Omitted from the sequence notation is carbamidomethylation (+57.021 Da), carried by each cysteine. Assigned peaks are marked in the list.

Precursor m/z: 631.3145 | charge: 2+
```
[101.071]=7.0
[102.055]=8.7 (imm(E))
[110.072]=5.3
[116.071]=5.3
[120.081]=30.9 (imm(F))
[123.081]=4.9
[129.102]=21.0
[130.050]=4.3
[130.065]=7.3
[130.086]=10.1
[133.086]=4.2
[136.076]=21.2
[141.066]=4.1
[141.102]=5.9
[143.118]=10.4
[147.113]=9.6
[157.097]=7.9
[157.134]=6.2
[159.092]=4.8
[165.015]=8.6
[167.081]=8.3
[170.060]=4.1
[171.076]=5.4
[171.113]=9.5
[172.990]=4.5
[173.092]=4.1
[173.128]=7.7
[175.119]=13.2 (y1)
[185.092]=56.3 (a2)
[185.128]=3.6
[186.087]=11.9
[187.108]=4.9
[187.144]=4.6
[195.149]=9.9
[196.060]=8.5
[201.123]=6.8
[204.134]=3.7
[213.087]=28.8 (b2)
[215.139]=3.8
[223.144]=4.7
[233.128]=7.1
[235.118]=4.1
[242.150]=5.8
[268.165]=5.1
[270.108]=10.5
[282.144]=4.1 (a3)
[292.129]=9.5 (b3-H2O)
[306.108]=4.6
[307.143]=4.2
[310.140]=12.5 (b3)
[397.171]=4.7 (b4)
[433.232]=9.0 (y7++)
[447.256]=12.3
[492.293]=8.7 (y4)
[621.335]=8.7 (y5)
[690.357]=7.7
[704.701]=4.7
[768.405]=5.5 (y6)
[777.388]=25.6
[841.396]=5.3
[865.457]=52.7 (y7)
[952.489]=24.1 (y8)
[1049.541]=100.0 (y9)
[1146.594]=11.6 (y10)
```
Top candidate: DPPSPFEGFIR (99%)
Mods: none
Monoisotopic mass: 1260.6139 Da
Mass error: +0.4 ppm
Neutral mass: 1260.614 Da
Stretches of unproven order: G8-I10

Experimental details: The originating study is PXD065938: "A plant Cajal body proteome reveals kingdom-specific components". The sample was prepared from Nicotiana benthamiana. Experimental condition: material: leaf; extract: streptavidin-enriched biotinylated proteins; treatment: biotin labelling; method: Q Exactive HF, top7; pooled peak list. The protein sample was treated with trypsin for digestion. The software merged each recognised isotope cluster into one peak at charge 1.